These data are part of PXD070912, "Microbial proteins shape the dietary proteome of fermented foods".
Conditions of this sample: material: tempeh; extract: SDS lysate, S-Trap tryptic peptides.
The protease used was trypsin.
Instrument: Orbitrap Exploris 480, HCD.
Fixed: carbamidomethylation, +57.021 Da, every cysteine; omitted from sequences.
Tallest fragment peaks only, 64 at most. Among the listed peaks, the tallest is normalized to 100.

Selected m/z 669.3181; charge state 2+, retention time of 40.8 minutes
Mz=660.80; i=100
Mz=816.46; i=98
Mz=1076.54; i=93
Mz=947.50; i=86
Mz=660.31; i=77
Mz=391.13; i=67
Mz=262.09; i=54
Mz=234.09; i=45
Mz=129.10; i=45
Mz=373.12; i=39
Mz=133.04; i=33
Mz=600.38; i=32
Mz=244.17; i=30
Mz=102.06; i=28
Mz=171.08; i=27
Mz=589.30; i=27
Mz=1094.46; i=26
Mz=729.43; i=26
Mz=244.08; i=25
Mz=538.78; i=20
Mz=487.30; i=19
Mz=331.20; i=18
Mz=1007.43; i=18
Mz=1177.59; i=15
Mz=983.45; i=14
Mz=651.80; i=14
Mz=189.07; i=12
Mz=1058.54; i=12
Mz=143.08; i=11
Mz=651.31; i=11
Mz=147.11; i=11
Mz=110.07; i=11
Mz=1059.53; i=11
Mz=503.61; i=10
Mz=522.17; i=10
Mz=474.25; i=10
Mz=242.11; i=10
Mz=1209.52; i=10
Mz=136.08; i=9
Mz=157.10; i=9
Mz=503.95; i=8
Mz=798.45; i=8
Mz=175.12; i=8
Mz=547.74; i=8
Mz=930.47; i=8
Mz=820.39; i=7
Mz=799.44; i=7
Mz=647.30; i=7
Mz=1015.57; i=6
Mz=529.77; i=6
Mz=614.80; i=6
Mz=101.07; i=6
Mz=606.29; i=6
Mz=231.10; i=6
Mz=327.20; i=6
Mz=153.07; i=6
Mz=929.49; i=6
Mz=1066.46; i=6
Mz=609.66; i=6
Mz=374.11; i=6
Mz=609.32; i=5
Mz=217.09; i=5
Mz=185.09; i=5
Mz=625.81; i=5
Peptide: CTEMSELRSPK
Est. probability: 99%
Next best: none in contention
Formula: C53H92N16O20S2
Calculated monoisotopic mass: 1336.6115 Da
Precursor error: +7.6 ppm
Matched intensity: 82%
Bond coverage: 10 of 10
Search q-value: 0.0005
Stretches of unproven order: none
Annotation: 102.06 = imm. E; 129.10 = y1-H2O; 133.04 = a1; 147.11 = y1; 157.10 = internal SP-CO; 185.09 = internal SP; 231.10 = internal TE; 234.09 = a2; 244.08 = b2-H2O; 244.17 = y2; 262.09 = b2; 331.20 = y3; 373.12 = b3-H2O; 391.13 = b3; 474.25 = y8²⁺; 487.30 = y4; 522.17 = b4; 529.77 = y9-H2O²⁺; 538.78 = y9²⁺; 547.74 = b9²⁺; 589.30 = y10²⁺; 600.38 = y5; 660.31 = precursor-H2O²⁺; 660.80 = precursor-NH3²⁺; 729.43 = y6; 798.45 = y7-H2O; 816.46 = y7; 929.49 = y8-H2O; 930.47 = y8-NH3; 947.50 = y8; 1007.43 = b8; 1058.54 = y9-H2O; 1066.46 = a9; 1076.54 = y9; 1094.46 = b9; 1177.59 = y10